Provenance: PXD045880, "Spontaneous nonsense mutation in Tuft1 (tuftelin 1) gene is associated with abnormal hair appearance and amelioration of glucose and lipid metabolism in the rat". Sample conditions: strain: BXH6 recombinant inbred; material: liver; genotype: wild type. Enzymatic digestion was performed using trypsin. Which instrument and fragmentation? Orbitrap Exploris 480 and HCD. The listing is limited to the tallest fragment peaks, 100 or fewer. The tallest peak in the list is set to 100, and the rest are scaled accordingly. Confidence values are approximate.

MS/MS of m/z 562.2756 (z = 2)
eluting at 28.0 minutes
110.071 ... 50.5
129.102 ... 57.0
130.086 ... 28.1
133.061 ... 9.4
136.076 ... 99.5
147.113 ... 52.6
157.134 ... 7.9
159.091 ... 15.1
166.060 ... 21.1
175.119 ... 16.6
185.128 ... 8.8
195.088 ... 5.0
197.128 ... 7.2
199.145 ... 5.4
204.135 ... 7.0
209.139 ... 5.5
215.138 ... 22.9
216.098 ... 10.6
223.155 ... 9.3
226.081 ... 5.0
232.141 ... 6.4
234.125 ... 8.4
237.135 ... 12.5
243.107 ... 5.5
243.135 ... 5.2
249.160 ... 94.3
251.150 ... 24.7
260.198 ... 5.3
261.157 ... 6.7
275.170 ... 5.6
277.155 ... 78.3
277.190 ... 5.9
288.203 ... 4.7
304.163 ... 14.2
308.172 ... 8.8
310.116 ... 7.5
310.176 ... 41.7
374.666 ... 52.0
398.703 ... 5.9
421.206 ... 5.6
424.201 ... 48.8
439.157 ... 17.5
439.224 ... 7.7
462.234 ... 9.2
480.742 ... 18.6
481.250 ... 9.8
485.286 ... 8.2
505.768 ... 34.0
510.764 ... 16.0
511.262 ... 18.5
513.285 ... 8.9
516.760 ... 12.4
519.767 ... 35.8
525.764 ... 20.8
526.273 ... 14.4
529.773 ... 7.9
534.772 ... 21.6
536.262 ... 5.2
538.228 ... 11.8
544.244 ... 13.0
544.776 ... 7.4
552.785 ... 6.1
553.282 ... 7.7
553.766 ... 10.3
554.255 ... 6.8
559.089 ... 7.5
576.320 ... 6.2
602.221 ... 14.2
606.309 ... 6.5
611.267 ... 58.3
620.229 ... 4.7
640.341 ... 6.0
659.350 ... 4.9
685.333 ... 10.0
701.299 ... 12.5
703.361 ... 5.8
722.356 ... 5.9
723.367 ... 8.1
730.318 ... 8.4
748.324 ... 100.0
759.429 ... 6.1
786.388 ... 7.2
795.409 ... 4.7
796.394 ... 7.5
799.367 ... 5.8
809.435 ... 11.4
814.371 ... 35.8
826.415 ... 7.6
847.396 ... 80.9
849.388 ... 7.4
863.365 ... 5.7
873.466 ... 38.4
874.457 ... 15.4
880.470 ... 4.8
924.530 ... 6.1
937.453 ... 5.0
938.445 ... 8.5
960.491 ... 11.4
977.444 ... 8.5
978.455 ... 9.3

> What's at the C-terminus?
K = lysine.

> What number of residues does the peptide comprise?
Residues: 9.

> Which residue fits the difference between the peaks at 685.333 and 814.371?
The distance between the peaks is 129.038, which fits the residue mass of glutamate (E), 129.043.

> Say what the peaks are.
ion	m/z
y1	147.113
y2	310.176
y3	439.224
y5	611.267
y6	748.324
y6++	374.666
y7	847.396
y7++	424.201
y8	960.491
y8++	480.742
b2	277.155
b4	513.285
b6	685.333
b7	814.371
b8	977.444
y1-H2O	129.102
y1-NH3	130.086
y3-H2O	421.206
y6-H2O	730.318
a2	249.160
a4	485.286
p-NH3++	553.766
internal-HG	195.088
internal-VH-CO	209.139
internal-VH	237.135
internal-HGD	310.116
internal-HGDE	439.157
immonium H	110.071
immonium Y	136.076
b8 iso1	978.455

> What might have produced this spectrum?
1. YLVHGDEYK (confidence 99%)